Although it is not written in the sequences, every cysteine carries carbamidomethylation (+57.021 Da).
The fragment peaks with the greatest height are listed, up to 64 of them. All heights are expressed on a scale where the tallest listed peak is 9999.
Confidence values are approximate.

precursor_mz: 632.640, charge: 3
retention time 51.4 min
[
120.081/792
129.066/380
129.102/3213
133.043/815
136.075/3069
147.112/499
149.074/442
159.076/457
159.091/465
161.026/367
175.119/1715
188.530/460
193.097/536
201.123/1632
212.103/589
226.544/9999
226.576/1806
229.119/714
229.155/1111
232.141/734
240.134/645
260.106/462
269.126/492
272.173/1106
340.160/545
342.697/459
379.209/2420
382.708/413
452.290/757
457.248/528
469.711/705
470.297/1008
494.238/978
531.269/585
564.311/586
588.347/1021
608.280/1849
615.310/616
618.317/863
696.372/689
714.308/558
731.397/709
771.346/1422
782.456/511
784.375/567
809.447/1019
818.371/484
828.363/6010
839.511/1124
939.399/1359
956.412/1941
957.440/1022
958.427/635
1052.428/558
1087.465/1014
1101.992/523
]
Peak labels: {"175.12": "y1+", "232.14": "y2+", "379.21": "y3+", "494.24": "y4+", "608.28": "y5+", "771.35": "y6+", "828.36": "y7+", "1087.47": "y9+", "229.12": "b2+", "470.30": "b4+", "809.45": "b8+", "939.40": "y8-NH3+", "469.71": "y8-H2O++", "452.29": "b4-H2O+", "201.12": "a2+", "129.07": "int GA", "212.10": "int PN", "260.11": "int MQ", "269.13": "int PNG", "340.16": "int PNGA", "120.08": "imm(F)", "136.08": "imm(Y)"}
Plausible peptides:
1. VEKLPNGAMQGYNDFGR (99%)
Modified residues: none; Calculated monoisotopic mass: 1894.8996 Da; Bonds covered: 10 of 16; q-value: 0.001

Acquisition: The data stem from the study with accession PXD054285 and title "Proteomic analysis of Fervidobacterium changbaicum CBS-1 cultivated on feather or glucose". In terms of species, the sample is from Fervidobacterium changbaicum. The proteins were cleaved with trypsin. Data acquired on Orbitrap Exploris 480.